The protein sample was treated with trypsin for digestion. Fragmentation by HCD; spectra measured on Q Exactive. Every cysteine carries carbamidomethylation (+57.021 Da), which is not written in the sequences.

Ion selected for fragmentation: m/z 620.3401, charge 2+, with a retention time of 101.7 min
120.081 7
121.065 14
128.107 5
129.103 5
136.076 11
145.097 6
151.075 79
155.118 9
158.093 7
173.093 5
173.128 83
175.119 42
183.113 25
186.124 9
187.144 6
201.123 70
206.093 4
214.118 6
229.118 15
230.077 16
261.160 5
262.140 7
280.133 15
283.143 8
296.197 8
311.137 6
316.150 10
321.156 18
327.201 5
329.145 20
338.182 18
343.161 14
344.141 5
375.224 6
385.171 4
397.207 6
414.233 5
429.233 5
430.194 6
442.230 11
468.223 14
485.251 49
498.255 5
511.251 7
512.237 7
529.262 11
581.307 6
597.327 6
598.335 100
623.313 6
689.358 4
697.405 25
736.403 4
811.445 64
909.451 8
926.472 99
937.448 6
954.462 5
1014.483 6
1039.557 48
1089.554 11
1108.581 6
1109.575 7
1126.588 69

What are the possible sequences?
#1 ISIDNVIFYR, probability 0.99

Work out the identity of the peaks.
Imm-F 120.081 | Imm-Y 136.076 | y(1)-NH3 158.093 | a(2) 173.128 | y(1) 175.119 | b(2)-H2O 183.113 | int(NV-CO) 186.124 | b(2) 201.123 | int(NV) 214.118 | int(ID) 229.118 | int(DN) 230.077 | int(IF) 261.160 | int(FY-CO) 283.143 | b(3)-H2O 296.197 | int(FY) 311.137 | int(SID) 316.150 | y(2)-NH3 321.156 | int(NVI) 327.201 | int(DNV) 329.145 | y(2) 338.182 | int(IDN) 343.161 | b(4) 429.233 | int(SIDN) 430.194 | int(IDNV) 442.230 | y(3)-NH3 468.223 | y(3) 485.251 | y(4)-NH3 581.307 | y(4) 598.335 | y(5) 697.405 | y(6) 811.445 | y(7)-NH3 909.451 | y(7) 926.472 | y(8) 1039.557 | y(9)-H2O 1108.581 | y(9)-H2O M+1 1109.575 | y(9) 1126.588

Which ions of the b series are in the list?
b2 and b4.

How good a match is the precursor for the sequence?
The theoretical value, m/z 620.3402, yields a relative error of -0.2 ppm.